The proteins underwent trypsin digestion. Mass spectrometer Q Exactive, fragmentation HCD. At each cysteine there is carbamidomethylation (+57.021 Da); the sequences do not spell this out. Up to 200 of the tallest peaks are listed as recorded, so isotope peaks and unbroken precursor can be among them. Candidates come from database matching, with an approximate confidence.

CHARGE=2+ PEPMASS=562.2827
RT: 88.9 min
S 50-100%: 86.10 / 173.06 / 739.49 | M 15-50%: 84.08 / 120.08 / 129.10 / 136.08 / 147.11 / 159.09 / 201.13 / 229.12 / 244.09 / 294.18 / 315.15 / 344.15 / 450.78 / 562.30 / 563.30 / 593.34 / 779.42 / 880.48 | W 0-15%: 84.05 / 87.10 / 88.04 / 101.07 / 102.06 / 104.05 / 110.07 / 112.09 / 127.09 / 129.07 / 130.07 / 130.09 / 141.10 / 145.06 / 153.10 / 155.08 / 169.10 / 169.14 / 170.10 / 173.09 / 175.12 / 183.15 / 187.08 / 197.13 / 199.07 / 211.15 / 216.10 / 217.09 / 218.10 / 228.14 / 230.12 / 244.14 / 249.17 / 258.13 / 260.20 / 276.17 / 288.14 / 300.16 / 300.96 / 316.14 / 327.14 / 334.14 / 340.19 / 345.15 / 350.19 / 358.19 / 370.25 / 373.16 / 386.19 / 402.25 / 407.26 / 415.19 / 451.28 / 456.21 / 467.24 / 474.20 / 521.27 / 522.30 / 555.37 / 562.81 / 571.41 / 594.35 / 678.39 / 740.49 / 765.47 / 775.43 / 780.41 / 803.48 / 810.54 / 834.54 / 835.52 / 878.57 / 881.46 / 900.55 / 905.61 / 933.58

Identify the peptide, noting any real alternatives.
DGATWADIFK, 99%

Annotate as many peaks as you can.
84.08 is imm K-NH3 | 86.10 is imm L/I | 87.10 is imm L/I 13C | 88.04 is a1 | 120.08 is imm F | 129.10 is y1-H2O | 130.09 is y1-NH3 | 145.06 is a2 | 147.11 is y1 | 159.09 is imm W | 173.06 is b2 | 216.10 is a3 | 230.12 is int. GAT | 244.09 is b3 | 276.17 is y2-H2O | 294.18 is y2 | 300.16 is int. ADI | 327.14 is b4-H2O | 407.26 is y3 | 467.24 is y8-H2O++ | 474.20 is int. TWAD | 522.30 is y4 | 593.34 is y5 | 779.42 is y6 | 880.48 is y7

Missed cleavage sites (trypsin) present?
No site was missed.